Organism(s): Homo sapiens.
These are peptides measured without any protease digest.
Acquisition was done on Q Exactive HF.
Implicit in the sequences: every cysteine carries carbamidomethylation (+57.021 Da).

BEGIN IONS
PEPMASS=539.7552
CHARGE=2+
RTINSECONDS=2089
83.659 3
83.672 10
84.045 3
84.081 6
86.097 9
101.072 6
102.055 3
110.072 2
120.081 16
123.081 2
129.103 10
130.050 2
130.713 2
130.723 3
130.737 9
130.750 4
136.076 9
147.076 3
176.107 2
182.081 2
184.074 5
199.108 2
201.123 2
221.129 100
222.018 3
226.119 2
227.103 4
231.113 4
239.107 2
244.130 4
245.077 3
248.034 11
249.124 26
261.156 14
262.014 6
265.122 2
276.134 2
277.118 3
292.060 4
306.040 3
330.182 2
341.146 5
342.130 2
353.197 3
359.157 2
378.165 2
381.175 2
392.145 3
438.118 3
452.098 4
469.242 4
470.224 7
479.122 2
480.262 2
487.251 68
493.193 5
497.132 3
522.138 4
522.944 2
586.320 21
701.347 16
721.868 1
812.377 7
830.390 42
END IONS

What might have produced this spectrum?
TFEDVPENK (very high, 99%)

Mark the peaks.
261.156 y2, 487.251 y4, 244.130 y4++, 586.320 y5, 701.347 y6, 830.390 y7, 249.124 b2, 378.165 b3, 493.193 b4, 129.103 y1-H2O, 469.242 y4-H2O, 470.224 y4-NH3, 812.377 y7-H2O, 231.113 b2-H2O, 221.129 a2, 199.108 internal PE-CO, 227.103 internal PE, 245.077 internal ED, 277.118 internal FE, 341.146 internal PEN, 392.145 internal FED, 84.045 imm E-H2O, 84.081 imm K-NH3, 102.055 imm E, 120.081 imm F

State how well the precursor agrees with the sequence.
Expected m/z 539.7562; deviation -1.9 ppm.

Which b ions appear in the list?
b2, b3 and b4.